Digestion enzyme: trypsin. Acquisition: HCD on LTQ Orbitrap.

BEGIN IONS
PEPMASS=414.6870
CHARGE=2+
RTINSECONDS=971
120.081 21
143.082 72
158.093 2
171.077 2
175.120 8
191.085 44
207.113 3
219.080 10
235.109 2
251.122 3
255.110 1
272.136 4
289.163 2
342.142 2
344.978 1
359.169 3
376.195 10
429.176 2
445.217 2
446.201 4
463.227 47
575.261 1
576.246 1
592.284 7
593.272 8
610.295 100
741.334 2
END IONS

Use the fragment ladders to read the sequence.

For precursor m/z 414.6870 and charge 2+: neutral mass 827.359 Da.

y ions, from the C-terminus, starting at water plus a proton (19.018):
y1 175.120: +156.102 = R
y2 289.163: +114.043 = N
y3 376.195: +87.032 = S
y4 463.227: +87.032 = S
y5 610.295: +147.068 = F
y6 741.334: +131.039 = M
The gap from the last y ion to the whole peptide (MH+) is 87.03, which corresponds to S

Answer: the peptide is SMFSSNR, with calculated mass 827.360 Da.

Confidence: 99%
Identified fragments:
  120.081 immonium F
  158.093 y1-17
  175.120 y1
  191.085 a2
  207.113 int FS-28
  219.080 b2
  235.109 int FS
  272.136 y2-17
  289.163 y2
  359.169 y3-17
  376.195 y3
  445.217 y4-18
  446.201 y4-17
  463.227 y4
  592.284 y5-18
  593.272 y5-17
  610.295 y5
  741.334 y6